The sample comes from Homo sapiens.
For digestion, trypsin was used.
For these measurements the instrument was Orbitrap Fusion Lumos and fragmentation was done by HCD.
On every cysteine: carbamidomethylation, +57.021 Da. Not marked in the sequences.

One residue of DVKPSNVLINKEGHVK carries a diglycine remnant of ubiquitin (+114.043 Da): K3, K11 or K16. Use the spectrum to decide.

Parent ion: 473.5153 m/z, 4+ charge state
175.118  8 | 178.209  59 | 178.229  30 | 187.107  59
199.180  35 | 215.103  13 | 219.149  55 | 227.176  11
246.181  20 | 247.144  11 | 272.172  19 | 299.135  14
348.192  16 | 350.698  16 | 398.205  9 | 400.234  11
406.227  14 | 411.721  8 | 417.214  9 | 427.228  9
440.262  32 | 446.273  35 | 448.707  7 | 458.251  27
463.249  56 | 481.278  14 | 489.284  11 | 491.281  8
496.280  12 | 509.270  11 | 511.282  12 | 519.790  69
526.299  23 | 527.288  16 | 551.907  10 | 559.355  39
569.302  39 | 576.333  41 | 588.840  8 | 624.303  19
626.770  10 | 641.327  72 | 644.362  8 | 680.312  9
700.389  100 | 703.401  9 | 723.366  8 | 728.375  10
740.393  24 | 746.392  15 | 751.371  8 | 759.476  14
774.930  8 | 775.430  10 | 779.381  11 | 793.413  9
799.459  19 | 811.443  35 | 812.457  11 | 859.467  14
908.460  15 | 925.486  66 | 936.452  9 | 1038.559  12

Supporting ion data: y2 at 246.181, y4 at 440.262 and y5 at 569.302. Fit: K11, not K16. The ions y7^2 at 463.249, y8^2 at 519.790 and y7 at 925.486 fit K11 and not K3. With the modification at K11, the peptide reads DVKPSNVLINK(gg)EGHVK.

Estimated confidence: almost certain
Fragment matches:
ion	m/z
a2	187.107
int. LI-CO	199.180
b2	215.103
int. LI	227.176
y2	246.181
int. PSN	299.135
int. PSNV	398.205
y6^2	406.227
int. KPSN	427.228
y4	440.262
y7^2	463.249
b5-H2O	509.270
y8-NH3^2	511.282
y8^2	519.790
b5	527.288
y5	569.302
y9^2	576.333
b6-NH3	624.303
b6	641.327
b7-NH3	723.366
b7	740.393
b13-NH3^2	746.392
y13^2	774.930
y13^2+i	775.430
y6	811.443
y7-NH3	908.460
y7	925.486
y8	1038.559